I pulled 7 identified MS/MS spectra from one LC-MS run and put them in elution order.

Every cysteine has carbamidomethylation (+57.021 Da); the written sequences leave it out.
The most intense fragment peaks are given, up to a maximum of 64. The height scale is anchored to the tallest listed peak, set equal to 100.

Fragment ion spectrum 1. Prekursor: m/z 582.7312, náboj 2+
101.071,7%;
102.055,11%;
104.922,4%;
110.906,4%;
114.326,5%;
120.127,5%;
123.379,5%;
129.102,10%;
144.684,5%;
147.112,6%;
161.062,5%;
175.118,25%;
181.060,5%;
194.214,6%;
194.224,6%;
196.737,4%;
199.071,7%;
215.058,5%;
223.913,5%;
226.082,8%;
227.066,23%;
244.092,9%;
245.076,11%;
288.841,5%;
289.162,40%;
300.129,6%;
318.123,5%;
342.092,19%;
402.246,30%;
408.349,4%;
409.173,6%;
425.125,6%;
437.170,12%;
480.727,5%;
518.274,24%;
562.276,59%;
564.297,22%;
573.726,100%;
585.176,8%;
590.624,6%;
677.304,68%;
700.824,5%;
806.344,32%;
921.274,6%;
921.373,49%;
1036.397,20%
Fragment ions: y1 = 175.118, y2 = 289.162, y3 = 402.246, y4 = 562.276, y5 = 677.304, y6 = 806.344, y7 = 921.373, y8 = 1036.397, b2 = 244.092, b2-H2O = 226.082, b2-NH3 = 227.066, b3-NH3 = 342.092, b5-H2O = 585.176, a1 = 101.071, precursor-H2O²⁺ = 573.726, internal-N[Deamidated]E = 245.076, imm(E) = 102.055
Proposed peptide: QDN[Deamidated]EDCINR
Confidence: near certain
Other possibilities: n/a
Modifications: deamidation on N3; Elemental formula: C43H69N15O21S; From protein: Alpha-2-macroglobulin (A2M, P01023)

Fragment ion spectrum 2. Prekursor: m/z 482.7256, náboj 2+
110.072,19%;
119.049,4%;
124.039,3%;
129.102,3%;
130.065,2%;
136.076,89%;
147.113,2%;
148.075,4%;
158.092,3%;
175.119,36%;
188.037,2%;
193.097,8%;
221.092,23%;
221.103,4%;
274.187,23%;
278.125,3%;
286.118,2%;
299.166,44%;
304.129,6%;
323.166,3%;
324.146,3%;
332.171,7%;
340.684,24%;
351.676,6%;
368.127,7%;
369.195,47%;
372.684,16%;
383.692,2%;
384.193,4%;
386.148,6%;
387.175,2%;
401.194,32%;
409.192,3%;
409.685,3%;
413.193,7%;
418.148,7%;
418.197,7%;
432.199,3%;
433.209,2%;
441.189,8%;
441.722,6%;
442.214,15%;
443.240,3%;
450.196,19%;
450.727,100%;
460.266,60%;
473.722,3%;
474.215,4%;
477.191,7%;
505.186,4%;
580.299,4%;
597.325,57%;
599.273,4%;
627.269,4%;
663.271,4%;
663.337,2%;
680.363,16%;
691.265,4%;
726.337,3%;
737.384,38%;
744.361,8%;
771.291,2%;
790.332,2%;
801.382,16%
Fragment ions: y1 = 175.119, y2 = 274.187, y3 = 460.266, y4 = 597.325, y4²⁺ = 299.166, y5 = 744.361, y5²⁺ = 372.684, y6 = 801.382, y6²⁺ = 401.194, b2 = 221.092, b3 = 368.127, b4 = 505.186, b5 = 691.265, b6 = 790.332, y1-NH3 = 158.092, y3-NH3 = 443.240, y4-NH3 = 580.299, y5-CH4SO = 680.363, y5-CH4SO²⁺ = 340.684, y6-CH4SO = 737.384, y6-CH4SO²⁺ = 369.195, b3-CH4SO = 304.129, b4-CH4SO = 441.189, b5-CH4SO = 627.269, b6-CH4SO = 726.337, a2 = 193.097, a4 = 477.191, a5 = 663.271, precursor-CH4SO²⁺ = 450.727, precursor-H2O²⁺ = 473.722, precursor-NH3²⁺ = 474.215, internal-HW = 324.146, imm(H) = 110.072, imm(Y) = 136.076
Proposed peptide: YGM[Oxidation]HWVR
Confidence: near certain
Other possibilities: n/a
Modifications: oxidation on M3; Elemental formula: C44H61N13O10S

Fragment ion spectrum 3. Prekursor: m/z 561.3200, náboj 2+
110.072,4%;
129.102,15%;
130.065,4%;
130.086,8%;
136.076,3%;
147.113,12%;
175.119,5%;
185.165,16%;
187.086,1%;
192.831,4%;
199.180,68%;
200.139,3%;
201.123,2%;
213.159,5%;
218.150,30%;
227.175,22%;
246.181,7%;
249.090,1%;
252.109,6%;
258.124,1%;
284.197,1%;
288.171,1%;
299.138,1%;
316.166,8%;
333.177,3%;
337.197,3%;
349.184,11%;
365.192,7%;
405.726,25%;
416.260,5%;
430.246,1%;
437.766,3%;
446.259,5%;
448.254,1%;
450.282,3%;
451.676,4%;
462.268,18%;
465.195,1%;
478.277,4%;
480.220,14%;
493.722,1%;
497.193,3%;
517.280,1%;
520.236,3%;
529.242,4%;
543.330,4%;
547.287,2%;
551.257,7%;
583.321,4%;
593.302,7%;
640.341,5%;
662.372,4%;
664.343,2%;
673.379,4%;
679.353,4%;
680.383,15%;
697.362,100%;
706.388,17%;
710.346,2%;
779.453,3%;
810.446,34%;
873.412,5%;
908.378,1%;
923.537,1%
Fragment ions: y1 = 147.113, y2 = 218.150, y3 = 333.177, y4 = 446.259, y5 = 583.321, y6 = 640.341, y7 = 697.362, y7²⁺ = 349.184, y8 = 810.446, y8²⁺ = 405.726, y9 = 923.537, y9²⁺ = 462.268, y1-H2O = 129.102, y1-NH3 = 130.086, y2-H2O = 200.139, y2-NH3 = 201.123, y7-H2O = 679.353, internal-IL-CO = 199.180, internal-IL = 227.175, internal-GGH = 252.109, internal-ILG = 284.197, internal-LGGH = 365.192, imm(H) = 110.072
Proposed peptide: [Acetyl]-RILGGHLDAK
Confidence: very likely
Other possibilities: n/a
Modifications: acetylation on the N-terminus; Elemental formula: C49H84N16O14

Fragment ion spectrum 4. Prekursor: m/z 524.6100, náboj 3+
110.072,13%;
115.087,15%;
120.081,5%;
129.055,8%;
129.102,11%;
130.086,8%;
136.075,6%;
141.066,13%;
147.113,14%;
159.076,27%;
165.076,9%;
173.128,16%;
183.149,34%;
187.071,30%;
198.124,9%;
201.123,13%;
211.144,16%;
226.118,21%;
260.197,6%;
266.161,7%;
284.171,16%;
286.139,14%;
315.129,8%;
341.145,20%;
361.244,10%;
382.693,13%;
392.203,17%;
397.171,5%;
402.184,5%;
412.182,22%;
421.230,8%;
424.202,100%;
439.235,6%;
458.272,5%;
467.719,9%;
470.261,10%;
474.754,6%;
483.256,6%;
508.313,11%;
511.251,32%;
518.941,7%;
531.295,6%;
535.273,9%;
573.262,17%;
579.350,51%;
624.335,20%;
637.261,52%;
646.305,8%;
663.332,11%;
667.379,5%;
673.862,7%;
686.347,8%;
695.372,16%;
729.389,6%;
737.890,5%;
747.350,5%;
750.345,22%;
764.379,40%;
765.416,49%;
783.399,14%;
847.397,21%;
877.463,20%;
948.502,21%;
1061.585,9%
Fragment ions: y1 = 147.113, y2 = 284.171, y3 = 421.230, y4 = 535.273, y5 = 663.332, y6 = 764.379, y6²⁺ = 382.693, y7 = 877.463, y7²⁺ = 439.235, y8 = 948.502, y8²⁺ = 474.754, y9 = 1061.585, y9²⁺ = 531.295, y12²⁺ = 673.862, y13²⁺ = 737.890, b2 = 226.118, b3 = 341.145, b4 = 412.182, b5 = 511.251, b6 = 624.335, b7 = 695.372, y1-H2O = 129.102, y1-NH3 = 130.086, y2-H2O = 266.161, y5-NH3 = 646.305, y6-NH3 = 747.350, a2 = 198.124, a5 = 483.256, a7 = 667.379, precursor-NH3³⁺ = 518.941, internal-DAV = 286.139, internal-QDA = 315.129, imm(H) = 110.072
Proposed peptide: PQDAVLALTQNHHK
Confidence: very likely
Other possibilities: n/a
Modifications: none; Elemental formula: C68H110N22O21; From protein: Inter-alpha-trypsin inhibitor heavy chain H1 (ITIH1, P19827)

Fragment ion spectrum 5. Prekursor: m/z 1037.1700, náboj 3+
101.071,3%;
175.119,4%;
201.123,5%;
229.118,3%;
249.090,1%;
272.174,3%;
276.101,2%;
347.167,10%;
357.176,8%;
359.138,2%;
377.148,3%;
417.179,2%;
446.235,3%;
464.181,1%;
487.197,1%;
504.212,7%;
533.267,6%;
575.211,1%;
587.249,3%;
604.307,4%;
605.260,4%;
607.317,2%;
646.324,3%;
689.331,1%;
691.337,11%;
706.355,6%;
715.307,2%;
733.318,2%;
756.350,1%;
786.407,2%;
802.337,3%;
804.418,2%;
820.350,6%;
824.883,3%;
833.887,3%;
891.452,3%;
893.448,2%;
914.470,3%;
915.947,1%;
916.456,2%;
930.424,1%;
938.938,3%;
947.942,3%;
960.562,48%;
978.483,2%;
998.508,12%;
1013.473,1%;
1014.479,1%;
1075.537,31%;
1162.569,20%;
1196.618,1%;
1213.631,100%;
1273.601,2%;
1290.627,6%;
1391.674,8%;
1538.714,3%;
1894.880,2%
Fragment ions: y1 = 175.119, y3 = 347.167, y4 = 446.235, y5 = 533.267, y6 = 604.307, y7 = 691.337, y8 = 804.418, y9 = 891.452, y10 = 978.483, y11 = 1075.537, y12 = 1162.569, y13 = 1290.627, y14 = 1391.674, y8-H2O = 786.407, y13-NH3 = 1273.601, internal-DIQ = 357.176, imm(Q) = 101.071
Proposed peptide: [Carbamyl]-LLLCFPGARCDIQMTQSPSSLSASVGDR
Confidence: very likely
Other possibilities: n/a
Modifications: carbamylation on the N-terminus; Elemental formula: C129H213N39O44S3

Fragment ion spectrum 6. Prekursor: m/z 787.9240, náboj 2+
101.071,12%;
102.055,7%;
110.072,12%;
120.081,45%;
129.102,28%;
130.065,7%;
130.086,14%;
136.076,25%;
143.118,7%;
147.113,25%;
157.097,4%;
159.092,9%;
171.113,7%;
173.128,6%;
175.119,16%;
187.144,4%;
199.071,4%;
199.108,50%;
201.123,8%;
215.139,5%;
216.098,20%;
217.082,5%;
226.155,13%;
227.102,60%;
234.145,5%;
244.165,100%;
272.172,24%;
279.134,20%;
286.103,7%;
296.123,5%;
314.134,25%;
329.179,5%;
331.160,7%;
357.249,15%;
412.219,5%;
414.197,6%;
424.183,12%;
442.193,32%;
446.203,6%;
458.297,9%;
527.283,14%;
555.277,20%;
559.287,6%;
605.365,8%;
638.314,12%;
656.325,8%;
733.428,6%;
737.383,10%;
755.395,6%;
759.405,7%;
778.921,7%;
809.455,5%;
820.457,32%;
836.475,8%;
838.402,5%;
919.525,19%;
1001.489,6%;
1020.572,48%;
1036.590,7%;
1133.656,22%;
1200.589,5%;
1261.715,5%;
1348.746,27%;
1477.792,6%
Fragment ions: y1 = 147.113, y2 = 244.165, y3 = 357.249, y4 = 458.297, y5 = 605.365, y6 = 733.428, y7 = 820.457, y8 = 919.525, y9 = 1020.572, y10 = 1133.656, y11 = 1261.715, y12 = 1348.746, y13 = 1477.792, b2 = 227.102, b3 = 314.134, b4 = 442.193, b5 = 555.277, b6 = 656.325, b7 = 755.395, y1-H2O = 129.102, y1-NH3 = 130.086, y2-H2O = 226.155, b3-H2O = 296.123, b4-H2O = 424.183, b6-H2O = 638.314, b7-H2O = 737.383, b11-H2O = 1200.589, a2 = 199.108, a4 = 414.197, a5 = 527.283, precursor-H2O²⁺ = 778.921, internal-TV-CO = 173.128, internal-LT-CO = 187.144, internal-ES-H2O = 199.071, internal-TV = 201.123, internal-LT = 215.139, internal-SQ = 216.098, internal-ES = 217.082, internal-SQL = 329.179, imm(Q) = 101.071, imm(E) = 102.055, imm(F) = 120.081
Proposed peptide: PESQLTVSQFTLPK
Confidence: near certain
Other possibilities: n/a
Modifications: none; Elemental formula: C71H115N17O23; From protein: Apolipoprotein B-100 (APOB, P04114)

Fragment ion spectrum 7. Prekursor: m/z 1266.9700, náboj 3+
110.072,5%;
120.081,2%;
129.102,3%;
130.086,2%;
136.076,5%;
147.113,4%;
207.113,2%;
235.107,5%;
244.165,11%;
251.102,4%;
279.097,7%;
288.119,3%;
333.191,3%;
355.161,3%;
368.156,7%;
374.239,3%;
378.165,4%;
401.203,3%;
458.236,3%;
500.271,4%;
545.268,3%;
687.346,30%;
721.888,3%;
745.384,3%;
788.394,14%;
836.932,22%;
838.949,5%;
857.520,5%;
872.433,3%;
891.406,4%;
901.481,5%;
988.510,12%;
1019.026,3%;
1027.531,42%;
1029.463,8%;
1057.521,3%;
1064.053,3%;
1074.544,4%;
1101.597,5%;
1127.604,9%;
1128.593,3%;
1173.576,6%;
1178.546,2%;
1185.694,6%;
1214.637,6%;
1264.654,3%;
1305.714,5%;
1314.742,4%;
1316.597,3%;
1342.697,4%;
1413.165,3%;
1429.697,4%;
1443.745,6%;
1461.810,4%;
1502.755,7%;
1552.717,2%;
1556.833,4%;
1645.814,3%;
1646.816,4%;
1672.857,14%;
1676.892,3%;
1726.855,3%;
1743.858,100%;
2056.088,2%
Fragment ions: y1 = 147.113, y2 = 333.191, y5 = 687.346, y6 = 788.394, y7 = 901.481, y8 = 988.510, y9 = 1101.597, y10 = 1264.654, y15 = 1743.858, y15²⁺ = 872.433, y1-H2O = 129.102, y1-NH3 = 130.086, internal-PEQ = 355.161, internal-TTTP = 401.203, internal-KQSN = 458.236, imm(Y) = 136.076
Proposed peptide: [Acetyl]-SSPAKAGVETTTPSKQSNNKYAASSYLSLTPEQWK
Confidence: very likely
Other possibilities: n/a
Modifications: acetylation on the N-terminus; Elemental formula: C166H260N44O58

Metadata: This sample is of Homo sapiens origin. Plasma or serum proteins digested (trypsin) in an automatable workflow; some samples depleted and fractionated by basic reversed-phase; single-run 20 min gradient LC-MS/MS on Q Exactive instruments with label-free quantification. Precursors were fragmented using HCD.